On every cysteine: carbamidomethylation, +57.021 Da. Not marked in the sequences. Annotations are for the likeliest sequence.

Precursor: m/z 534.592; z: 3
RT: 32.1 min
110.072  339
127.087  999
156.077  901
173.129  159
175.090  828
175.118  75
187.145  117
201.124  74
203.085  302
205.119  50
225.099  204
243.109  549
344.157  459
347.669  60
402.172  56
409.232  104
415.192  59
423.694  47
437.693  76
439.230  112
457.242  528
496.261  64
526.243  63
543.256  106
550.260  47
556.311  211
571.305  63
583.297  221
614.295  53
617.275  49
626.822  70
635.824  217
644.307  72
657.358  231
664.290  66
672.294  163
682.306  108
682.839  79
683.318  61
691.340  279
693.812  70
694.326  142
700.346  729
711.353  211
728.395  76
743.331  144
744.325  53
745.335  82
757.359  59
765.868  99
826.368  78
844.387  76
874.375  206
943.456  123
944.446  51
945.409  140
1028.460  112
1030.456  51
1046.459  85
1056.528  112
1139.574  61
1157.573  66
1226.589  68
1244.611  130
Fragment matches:
m/z 156.08: y1
m/z 243.11: y2
m/z 344.16: y3
m/z 457.24: y4
m/z 556.31: y5
m/z 657.36: y6
m/z 728.40: y7
m/z 571.31: y10++
m/z 635.82: y11++
m/z 700.35: y12++
m/z 765.87: y13++
m/z 203.09: b2
m/z 617.28: b5
m/z 745.34: b6
m/z 874.38: b7
m/z 437.69: b7++
m/z 945.41: b8
m/z 1046.46: b9
m/z 225.10: y2-H2O
m/z 439.23: y4-H2O
m/z 626.82: y11-H2O++
m/z 691.34: y12-H2O++
m/z 757.36: y13-NH3++
m/z 175.09: a2
m/z 173.13: int TV-CO
m/z 201.12: int TV
m/z 415.19: int EER
m/z 543.26: int EERQ
m/z 110.07: imm(H)
Possible sequences:
* AMEERQEATVLTSH	confident
PTMs: none | Explained intensity: 64% | Bonds covered: 13 of 13 | Taxon: Homo sapiens | Measured neutral mass: 1600.754 Da

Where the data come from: organism=Homo sapiens. MS2 fragmentation method: HCD.